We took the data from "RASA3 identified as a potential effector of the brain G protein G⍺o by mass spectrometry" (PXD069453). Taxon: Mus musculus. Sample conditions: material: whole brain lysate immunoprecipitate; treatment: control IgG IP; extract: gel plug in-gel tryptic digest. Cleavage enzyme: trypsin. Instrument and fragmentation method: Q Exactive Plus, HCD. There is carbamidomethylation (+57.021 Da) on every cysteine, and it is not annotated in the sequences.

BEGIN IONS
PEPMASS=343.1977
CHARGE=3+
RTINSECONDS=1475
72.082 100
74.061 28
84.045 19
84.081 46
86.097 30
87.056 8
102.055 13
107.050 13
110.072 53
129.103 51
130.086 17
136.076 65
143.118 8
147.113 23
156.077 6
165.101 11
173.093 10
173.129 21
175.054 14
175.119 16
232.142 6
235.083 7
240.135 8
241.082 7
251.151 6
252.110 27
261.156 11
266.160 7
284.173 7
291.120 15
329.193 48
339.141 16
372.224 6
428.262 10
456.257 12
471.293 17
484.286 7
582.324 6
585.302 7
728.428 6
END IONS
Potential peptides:
  VAEKEPINK (secure, 99%)
Modified residues: none; Chemical formula: C45H78N12O15; Precursor error: +0.3 ppm; Intensity explained: 49%; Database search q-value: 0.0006; Organism: Mus musculus
Fragment assignments: 72.082 = V immonium, 74.061 = y1++, 84.045 = E-H2O immonium, 84.081 = K-NH3 immonium, 86.097 = L/I immonium, 87.056 = N immonium, 102.055 = E immonium, 129.103 = y1-H2O, 130.086 = y1-NH3, 143.118 = a2, 147.113 = y1, 261.156 = y2, 471.293 = y4, 582.324 = y5-H2O, 728.428 = y6